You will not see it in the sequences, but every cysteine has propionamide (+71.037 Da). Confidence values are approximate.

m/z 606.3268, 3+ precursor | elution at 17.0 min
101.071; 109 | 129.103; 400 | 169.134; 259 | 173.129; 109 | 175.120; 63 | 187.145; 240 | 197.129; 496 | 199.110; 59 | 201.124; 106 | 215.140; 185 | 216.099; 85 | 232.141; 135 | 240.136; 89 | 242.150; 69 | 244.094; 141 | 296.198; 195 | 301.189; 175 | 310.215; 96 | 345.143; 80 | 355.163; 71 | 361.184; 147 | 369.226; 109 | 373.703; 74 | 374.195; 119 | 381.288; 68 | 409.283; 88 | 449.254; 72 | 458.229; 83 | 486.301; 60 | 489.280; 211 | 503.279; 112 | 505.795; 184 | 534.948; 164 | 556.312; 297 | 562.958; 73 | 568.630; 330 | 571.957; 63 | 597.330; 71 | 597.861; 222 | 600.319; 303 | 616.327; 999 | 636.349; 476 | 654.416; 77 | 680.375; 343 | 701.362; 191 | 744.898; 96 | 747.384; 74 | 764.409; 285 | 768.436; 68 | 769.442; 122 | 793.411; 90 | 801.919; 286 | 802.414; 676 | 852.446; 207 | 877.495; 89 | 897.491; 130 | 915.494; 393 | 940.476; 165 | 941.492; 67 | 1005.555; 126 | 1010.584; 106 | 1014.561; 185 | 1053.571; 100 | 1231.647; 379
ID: LTNEKPEGALQFKEGR
Confidence: 0.99
PTMs: none
Elemental formula: C79H129N23O26
Theoretical neutral mass: 1815.9479 Da
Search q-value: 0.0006
Precursor neutral mass: 1815.959 Da
Residues whose order the peaks leave open: P6-E7, G8-A9
Annotated peaks: 101.071 [imm. Q], 175.120 [y1], 187.145 [a2], 197.129 [b2-18], 215.140 [b2], 216.099 [internal-TN], 232.141 [y2], 242.150 [internal-LQ], 244.094 [internal-NE], 301.189 [a3], 345.143 [internal-TNE], 355.163 [internal-PEGA], 361.184 [y3], 373.703 [y6-18^2], 374.195 [y6-17^2], 458.229 [b4], 489.280 [y4], 503.279 [y9^2], 534.948 [y14^3], 568.630 [y15^3], 600.319 [precursor-18^3], 616.327 [y11^2], 636.349 [y5], 680.375 [y12^2], 744.898 [y13^2], 747.384 [y6-17], 764.409 [y6], 793.411 [b14^2], 801.919 [y14^2], 852.446 [y15^2], 877.495 [y7], 940.476 [b9], 1005.555 [y9], 1053.571 [b10], 1231.647 [y11]

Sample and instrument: Source organism: Desulfofundulus sp. TPOSR. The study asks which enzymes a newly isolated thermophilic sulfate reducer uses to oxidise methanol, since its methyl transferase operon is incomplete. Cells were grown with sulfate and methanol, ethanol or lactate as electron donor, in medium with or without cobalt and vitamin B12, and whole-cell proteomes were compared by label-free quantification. Experimental condition: strain: TPOSR (DSM 110707); genome: GCF_011393055.1; material: cells; treatment: lactate (20 mM) as electron donor; time: mid-exponential phase. The proteins were cleaved with trypsin. Recorded with HCD fragmentation (instrument: Orbitrap Exploris 480).